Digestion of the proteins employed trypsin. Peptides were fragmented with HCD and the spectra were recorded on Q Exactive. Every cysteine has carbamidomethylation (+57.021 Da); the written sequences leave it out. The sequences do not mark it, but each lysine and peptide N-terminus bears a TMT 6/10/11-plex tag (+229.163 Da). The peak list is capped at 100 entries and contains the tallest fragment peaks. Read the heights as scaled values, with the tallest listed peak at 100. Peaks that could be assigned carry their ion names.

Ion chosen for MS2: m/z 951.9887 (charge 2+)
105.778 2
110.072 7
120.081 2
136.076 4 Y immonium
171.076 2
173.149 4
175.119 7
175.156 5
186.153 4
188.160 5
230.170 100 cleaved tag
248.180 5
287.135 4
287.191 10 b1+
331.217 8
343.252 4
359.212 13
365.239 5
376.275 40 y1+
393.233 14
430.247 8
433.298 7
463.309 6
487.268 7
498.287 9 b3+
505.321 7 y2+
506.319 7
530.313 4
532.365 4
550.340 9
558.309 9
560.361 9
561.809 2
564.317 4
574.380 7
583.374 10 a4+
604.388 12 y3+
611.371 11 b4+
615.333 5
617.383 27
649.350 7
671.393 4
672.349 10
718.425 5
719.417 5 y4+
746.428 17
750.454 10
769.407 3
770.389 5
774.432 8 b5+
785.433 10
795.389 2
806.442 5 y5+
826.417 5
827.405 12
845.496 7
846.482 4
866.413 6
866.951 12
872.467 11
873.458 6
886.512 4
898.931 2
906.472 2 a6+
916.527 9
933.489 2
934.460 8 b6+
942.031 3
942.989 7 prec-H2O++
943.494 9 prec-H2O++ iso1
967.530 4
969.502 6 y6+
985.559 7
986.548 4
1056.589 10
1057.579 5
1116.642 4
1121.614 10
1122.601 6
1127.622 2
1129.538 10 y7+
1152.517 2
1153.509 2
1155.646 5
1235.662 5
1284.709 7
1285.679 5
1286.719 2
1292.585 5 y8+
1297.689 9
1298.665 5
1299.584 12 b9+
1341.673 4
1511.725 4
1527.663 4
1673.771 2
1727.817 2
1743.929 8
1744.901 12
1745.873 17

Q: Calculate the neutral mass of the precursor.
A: Taking the proton mass 1.00728 off the m/z and then multiplying by 2 gives 1901.963 Da.

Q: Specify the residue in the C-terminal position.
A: Lysine [K].

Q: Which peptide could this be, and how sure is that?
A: GPNLYCYSDVEK
Reliability: secure

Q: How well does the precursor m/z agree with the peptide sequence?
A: Using the theoretical m/z of 951.9872, one obtains an error of +1.6 ppm.